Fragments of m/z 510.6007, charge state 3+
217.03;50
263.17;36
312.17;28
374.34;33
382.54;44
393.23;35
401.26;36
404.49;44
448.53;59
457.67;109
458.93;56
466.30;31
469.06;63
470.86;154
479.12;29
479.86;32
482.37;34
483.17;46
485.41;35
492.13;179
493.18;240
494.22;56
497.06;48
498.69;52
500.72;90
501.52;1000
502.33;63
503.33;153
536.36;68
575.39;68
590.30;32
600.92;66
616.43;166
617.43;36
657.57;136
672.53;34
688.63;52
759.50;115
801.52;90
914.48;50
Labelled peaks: y3 at 374.34, y4 at 503.33, y5 at 616.43, y8++ at 470.86, y9++ at 536.36, y10++ at 600.92, y11++ at 657.57, b2 at 217.03, b5 at 590.30, b7 at 801.52, b7++ at 401.26, b8 at 914.48, b8++ at 457.67, y4-H2O at 485.41, b3-H2O at 312.17, y5 isotope at 617.43
Candidates: {"DTLEMPNLIEVQK": "99%"}
Monoisotopic mass: 1528.7807 Da | Explained intensity: 33% | Neutral mass: 1528.780 Da | Stretches of unproven order: D1-T2, P6-N7, V11-K13

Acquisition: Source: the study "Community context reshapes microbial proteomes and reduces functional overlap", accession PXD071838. Enzyme: trypsin. Precursors were fragmented using CID. Fragment masses are of low resolution, good to about 0.5 m/z.